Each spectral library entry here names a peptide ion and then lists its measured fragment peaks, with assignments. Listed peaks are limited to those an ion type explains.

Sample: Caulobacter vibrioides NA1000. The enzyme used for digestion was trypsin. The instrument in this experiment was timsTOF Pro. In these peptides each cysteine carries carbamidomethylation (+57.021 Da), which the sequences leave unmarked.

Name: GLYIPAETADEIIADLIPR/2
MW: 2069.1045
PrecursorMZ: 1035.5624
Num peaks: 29
249.160 6 int LY-28
272.170 15 y2
277.153 3 int LY
334.175 86 b3
385.253 8 y3
399.187 5 int PAET
419.264 14 a4
447.259 27 b4
470.225 2 int PAETA
498.341 10 y4
544.314 3 b5
585.250 3 int PAETAD
613.363 8 y5
615.351 5 b6
684.401 13 y6
744.397 8 b7
797.487 11 y7
827.422 1 b8-18
845.443 2 b8
910.576 4 y8
941.490 2 y17-18^2+
1026.550 5 prec-18^2+
1039.622 5 y9
1154.645 2 y10
1225.682 5 y11
1326.736 1 y12
1605.828 6 y15-18
1623.858 100 y15
1736.936 23 y16
Assignment confidence: probable

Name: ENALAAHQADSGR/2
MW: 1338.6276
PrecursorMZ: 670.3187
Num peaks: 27
226.083 3 b2-18
244.092 3 b2
297.116 5 b3-18
315.129 18 b3
319.169 3 y3
337.163 2 int AHQ
376.674 4 y7-18^2+
385.682 2 y7^2+
408.195 3 int AAHQ
410.199 2 b4-18
421.196 2 y8^2+
434.200 4 y4
482.228 2 b5-17
505.235 9 y5
513.260 3 y10^2+
548.780 5 y11^2+
552.286 1 b6-18
605.797 6 y12^2+
616.266 2 y6-17
633.293 27 y6
770.349 20 y7
841.386 13 y8
912.421 9 y9
1021.460 2 b10
1025.500 4 y10
1096.549 10 y11
1339.633 100 prec
Assignment confidence: secure

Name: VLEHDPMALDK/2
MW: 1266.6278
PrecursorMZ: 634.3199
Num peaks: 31
253.091 3 int HD
262.138 4 y2
267.108 1 int EH
300.137 1 int PMA
342.203 2 b3
375.228 3 y3
380.193 2 int LEH
413.223 2 int PMAL
415.164 1 int DPMA
446.262 5 y4
451.266 4 a4
479.260 8 b4
495.222 4 int LEHD
576.280 2 b5-18
577.308 2 y5
594.288 25 b5
625.327 2 prec-18^2+
674.352 37 y6
691.330 2 b6
771.373 2 y7-18
789.380 15 y7
822.388 2 b7
865.425 2 a8
893.414 11 b8
926.439 36 y8
1006.499 5 b9
1037.472 12 y9-18
1055.482 34 y9
1121.532 3 b10
1168.567 19 y10
1267.634 100 prec
Assignment confidence: secure